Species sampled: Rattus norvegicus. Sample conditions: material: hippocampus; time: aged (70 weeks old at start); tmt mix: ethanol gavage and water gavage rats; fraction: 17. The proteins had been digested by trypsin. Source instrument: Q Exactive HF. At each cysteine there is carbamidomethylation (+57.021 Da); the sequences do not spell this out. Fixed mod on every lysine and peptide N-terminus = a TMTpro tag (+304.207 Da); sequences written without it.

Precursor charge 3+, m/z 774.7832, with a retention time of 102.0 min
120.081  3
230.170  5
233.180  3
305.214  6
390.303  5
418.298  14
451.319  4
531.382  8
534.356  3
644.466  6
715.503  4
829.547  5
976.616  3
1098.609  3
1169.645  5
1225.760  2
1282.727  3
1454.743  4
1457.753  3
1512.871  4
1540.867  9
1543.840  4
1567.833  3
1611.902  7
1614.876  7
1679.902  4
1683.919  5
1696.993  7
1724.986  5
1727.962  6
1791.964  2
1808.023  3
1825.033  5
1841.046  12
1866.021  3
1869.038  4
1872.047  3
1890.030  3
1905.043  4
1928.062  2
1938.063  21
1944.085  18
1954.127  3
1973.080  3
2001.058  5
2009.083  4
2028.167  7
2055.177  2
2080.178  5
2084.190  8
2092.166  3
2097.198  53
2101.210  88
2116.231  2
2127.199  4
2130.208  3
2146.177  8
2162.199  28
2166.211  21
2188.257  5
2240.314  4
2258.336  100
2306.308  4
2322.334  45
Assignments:
ion	m/z
y1 +K	451.319
y13	1791.964
y14 +L	1905.043
b1 +I	418.298
b2 +L	531.382
b3 +L	644.466
b4 +A	715.503
b5 +N	829.547
b6 +F	976.616
b11	1540.867
b12 +A	1611.902
b13 +L	1724.986
y2-CH4SO	534.356
y7-CH4SO	1098.609
y8-CH4SO	1169.645
y9-CH4SO	1282.727
y11-CH4SO	1543.840
y12-CH4SO	1614.876
y13-CH4SO	1727.962
y14-CH4SO	1841.046
b14-CH4SO	1808.023
a1	390.303
a11	1512.871
a13	1696.993
precursor	2322.334
imm F	120.081
intact tag	305.214
Top hit: ILLANFLAQTEALM(ox)K plus a sodium ion in place of a proton (+21.982 Da), site not determined [40%]
Measured neutral mass: 2321.328 Da